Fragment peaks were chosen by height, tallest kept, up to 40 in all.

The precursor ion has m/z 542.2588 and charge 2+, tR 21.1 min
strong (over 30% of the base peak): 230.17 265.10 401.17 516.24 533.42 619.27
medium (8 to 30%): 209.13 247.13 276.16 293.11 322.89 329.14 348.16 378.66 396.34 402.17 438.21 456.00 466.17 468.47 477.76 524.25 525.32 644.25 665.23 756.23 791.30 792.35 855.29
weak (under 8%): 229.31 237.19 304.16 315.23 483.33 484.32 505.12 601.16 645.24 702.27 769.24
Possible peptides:
#1 EYFKDPER, probability 0.99
Mods: none
Formula: C49H70N12O16
Precursor mass error: -0.2 ppm
Protein's organism: Bacillus subtilis
Fragment ions:
401.17: y3
533.42: precursor-18^2
265.10: a2
516.24: y4
791.30: y6
644.25: y5
396.34: y6^2
477.76: y7^2
402.17: y3+i
665.23: b5-18
293.11: b2
792.35: y6+i
322.89: y5^2
645.24: y5+i
304.16: y2

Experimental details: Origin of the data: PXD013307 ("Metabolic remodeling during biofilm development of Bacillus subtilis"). The sample comes from Bacillus subtilis subsp. subtilis NCIB 3610 = ATCC 6051 = DSM 10. Sample details: strain: NCIB 3610; material: pellicle biofilm cells; time: 32 h. Cleaved with trypsin. Which fragmentation method? HCD. Fragment m/z values are accurate only to about 0.5.